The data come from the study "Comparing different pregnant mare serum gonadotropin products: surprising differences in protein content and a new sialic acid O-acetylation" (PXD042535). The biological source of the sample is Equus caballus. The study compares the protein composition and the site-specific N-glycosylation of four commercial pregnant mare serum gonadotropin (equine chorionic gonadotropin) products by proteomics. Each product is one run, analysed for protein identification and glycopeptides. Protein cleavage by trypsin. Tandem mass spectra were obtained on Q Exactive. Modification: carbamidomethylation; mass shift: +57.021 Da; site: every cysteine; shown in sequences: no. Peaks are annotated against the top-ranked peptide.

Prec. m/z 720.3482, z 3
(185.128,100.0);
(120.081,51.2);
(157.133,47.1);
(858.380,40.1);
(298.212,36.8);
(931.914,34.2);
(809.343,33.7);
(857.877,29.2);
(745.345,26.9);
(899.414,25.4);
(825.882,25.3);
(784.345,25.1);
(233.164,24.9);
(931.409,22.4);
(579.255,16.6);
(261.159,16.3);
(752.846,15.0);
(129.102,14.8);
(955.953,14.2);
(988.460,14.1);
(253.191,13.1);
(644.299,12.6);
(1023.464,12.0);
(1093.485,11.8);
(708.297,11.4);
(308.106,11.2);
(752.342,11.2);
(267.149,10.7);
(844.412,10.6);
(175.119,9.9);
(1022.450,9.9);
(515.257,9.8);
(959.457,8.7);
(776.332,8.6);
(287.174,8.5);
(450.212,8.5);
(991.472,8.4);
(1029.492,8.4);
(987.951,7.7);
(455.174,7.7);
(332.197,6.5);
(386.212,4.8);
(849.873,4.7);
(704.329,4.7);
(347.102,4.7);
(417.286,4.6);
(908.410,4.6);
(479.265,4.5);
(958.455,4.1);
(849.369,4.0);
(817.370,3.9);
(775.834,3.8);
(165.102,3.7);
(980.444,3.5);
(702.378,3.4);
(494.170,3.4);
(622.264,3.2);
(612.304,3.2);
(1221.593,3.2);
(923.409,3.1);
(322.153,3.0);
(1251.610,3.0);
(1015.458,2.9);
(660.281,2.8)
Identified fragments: 175.119 [y1 +R]; 322.153 [y2 +M[+15.9949]]; 450.212 [y3 +Q]; 579.255 [y4 +E]; 708.297 [y5 +E]; 809.343 [y6 +T]; 908.410 [y7 +V]; 1022.450 [y8 +N]; 1093.485 [y9 +A]; 1221.593 [y10 +K]; 704.329 [y12++ +AD]; 784.345 [y13++ +C]; 857.877 [y14++ +F]; 931.409 [y15++ +F]; 987.951 [y16++ +L]; 1023.464 [y17++ +A]; 185.128 [b2 +IA]; 298.212 [b3 +L]; 1251.610 [b11]; 386.212 [y3-CH4SO]; 515.257 [y4-CH4SO]; 644.299 [y5-CH4SO]; 745.345 [y6-CH4SO]; 844.412 [y7-CH4SO]; 958.455 [y8-CH4SO]; 1029.492 [y9-CH4SO]; 752.342 [y13-CH4SO++]; 775.834 [y13-NH3++]; 825.882 [y14-CH4SO++]; 849.369 [y14-NH3++]; 899.414 [y15-CH4SO++]; 955.953 [y16-CH4SO++]; 991.472 [y17-CH4SO++]; 157.133 [a2]; 233.164 [int. LF-CO]; 261.159 [int. LF]; 308.106 [int. FC]; 332.197 [int. ALF]; 347.102 [int. CAD]; 455.174 [int. FFC]; 479.265 [int. ALFF]; 494.170 [int. FCAD]; 120.081 [imm(F)]; 752.846 [y13-CH4SO++ 13C]; 849.873 [y14-NH3++ 13C]; 858.380 [y14++ 13C]; 931.914 [y15++ 13C]; 988.460 [y16++ 13C]
Suggested sequence: IALFFCADKANVTEEQM[+15.9949]R (prob. 99%)
Modified residues: oxidation on M17
Formula: C93H147N25O30S2
Precursor error: +1.9 ppm
Intensity explained: 89%
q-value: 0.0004
Taxon: Equus caballus
Measured neutral mass: 2158.023 Da
Residues whose order the peaks leave open: A7-D8